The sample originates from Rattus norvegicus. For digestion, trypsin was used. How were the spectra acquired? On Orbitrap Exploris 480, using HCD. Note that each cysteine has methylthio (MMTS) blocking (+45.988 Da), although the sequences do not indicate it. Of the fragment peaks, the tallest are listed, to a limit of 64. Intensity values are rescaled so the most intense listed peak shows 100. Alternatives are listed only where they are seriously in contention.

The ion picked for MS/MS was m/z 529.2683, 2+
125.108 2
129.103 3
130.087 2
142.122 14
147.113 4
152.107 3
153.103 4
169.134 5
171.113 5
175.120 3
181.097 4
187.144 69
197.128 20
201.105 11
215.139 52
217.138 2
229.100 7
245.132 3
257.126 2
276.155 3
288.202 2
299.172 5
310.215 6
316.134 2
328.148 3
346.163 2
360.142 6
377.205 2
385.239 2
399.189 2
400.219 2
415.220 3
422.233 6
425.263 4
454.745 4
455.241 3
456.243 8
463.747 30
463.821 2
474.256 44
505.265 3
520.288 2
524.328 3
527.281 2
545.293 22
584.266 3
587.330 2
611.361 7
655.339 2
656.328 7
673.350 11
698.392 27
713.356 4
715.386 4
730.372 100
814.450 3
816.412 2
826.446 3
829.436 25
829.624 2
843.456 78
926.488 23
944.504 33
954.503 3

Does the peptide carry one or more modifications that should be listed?
None to report.

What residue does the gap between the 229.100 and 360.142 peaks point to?
The separation is 131.042, consistent with methionine (M) at residue mass 131.040.

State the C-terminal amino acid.
Arginine (R).

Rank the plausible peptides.
MPMSSVHLR, 0.99

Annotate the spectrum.
| m/z | ion |
|---|---|
| 175.120 | y1 |
| 288.202 | y2 |
| 425.263 | y3 |
| 524.328 | y4 |
| 611.361 | y5 |
| 698.392 | y6 |
| 829.436 | y7 |
| 415.220 | y7 2+ |
| 926.488 | y8 |
| 463.747 | y8 2+ |
| 229.100 | b2 |
| 360.142 | b3 |
| 454.745 | y8-H2O 2+ |
| 455.241 | y8-NH3 2+ |
| 201.105 | a2 |
| 316.134 | internal PMS |
Likely also present: ITIGQAPTEK (2+), giving y1 147.113, b2 215.139, y2 276.155, y3 377.205, y4 474.256, y5 545.293, y6 673.350, y7 730.372, y8 843.456, y9 944.504